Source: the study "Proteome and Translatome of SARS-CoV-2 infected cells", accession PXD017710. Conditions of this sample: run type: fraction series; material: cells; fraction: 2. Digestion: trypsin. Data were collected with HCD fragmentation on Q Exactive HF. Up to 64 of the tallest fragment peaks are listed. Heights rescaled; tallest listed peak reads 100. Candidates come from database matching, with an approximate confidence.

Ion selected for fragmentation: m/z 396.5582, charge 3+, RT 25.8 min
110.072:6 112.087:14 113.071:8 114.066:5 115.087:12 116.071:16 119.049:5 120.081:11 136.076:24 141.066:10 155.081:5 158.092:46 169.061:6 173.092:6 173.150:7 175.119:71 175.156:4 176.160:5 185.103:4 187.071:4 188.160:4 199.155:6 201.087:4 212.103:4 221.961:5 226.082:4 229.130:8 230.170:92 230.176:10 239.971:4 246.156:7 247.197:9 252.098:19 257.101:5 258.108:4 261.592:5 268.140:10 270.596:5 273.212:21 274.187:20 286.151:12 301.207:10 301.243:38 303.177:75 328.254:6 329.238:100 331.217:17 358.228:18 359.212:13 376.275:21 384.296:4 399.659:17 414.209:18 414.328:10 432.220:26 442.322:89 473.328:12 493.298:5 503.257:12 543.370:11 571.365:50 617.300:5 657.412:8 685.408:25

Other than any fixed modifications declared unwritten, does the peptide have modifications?
Yes, the peptide is modified: a TMT 6/10/11-plex tag on the N-terminus.

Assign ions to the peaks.
| m/z | ion |
|---|---|
| 175.119 | y1 |
| 246.156 | y2 |
| 303.177 | y3 |
| 432.220 | y4 |
| 503.257 | y5 |
| 617.300 | y6 |
| 329.238 | b1 |
| 442.322 | b2 |
| 571.365 | b3 |
| 685.408 | b4 |
| 158.092 | y1-17 |
| 229.130 | y2-17 |
| 286.151 | y3-17 |
| 414.209 | y4-18 |
| 301.243 | a1 |
| 414.328 | a2 |
| 543.370 | a3 |
| 657.412 | a4 |
| 169.061 | internal EG-18 |
| 173.092 | internal AE-28 |
| 187.071 | internal EG |
| 201.087 | internal AE |
| 258.108 | internal AEG |
| 112.087 | imm. R-17 |
| 230.170 | intact tag |

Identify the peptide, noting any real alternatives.
[TMT6plex]-VLENAEGAR, probability 0.99

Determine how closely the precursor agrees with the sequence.
Calculation gives m/z 396.5576, hence an error of +1.6 ppm.

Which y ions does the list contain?
y1, y2, y3, y4, y5 and y6.

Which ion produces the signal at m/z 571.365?
The signal at m/z 571.365 is annotated b3: the first 3 residues (VLE), charge 1+.